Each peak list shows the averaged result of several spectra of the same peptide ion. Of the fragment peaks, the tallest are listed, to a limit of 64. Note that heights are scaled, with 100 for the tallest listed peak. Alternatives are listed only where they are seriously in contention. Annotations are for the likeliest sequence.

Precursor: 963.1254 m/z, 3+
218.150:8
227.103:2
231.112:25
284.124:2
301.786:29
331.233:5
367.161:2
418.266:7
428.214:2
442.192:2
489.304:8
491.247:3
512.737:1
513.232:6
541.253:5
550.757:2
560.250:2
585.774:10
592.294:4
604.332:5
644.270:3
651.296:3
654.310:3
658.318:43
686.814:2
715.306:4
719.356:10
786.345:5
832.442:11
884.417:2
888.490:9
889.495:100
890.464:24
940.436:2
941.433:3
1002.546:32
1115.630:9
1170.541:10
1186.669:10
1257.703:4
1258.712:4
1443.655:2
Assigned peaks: y2 218.150, y3 331.233, y4 418.266, y5 489.304, y6 604.332, y7 719.356, y8 832.442, y10 1002.546, y11 1115.630, y12 1186.669, y13 1257.703, b5 592.294, y19-H2O++ 941.433, b10-NH3++ 550.757, int. PE 227.103, int. PEG 284.124, int. QEAV 428.214, y13 isotope 1258.712
Match: GKFMQEAVPEGT(+79.97)GAM(+15.99)AAIIGLDDASIAK
Estimated probability: 80%
Could also be: GKFM(+15.99)QEAVPEGT(+79.97)GAMAAIIGLDDASIAK (5%)

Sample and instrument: Sample species: Escherichia coli. The peptide ions were fragmented by HCD.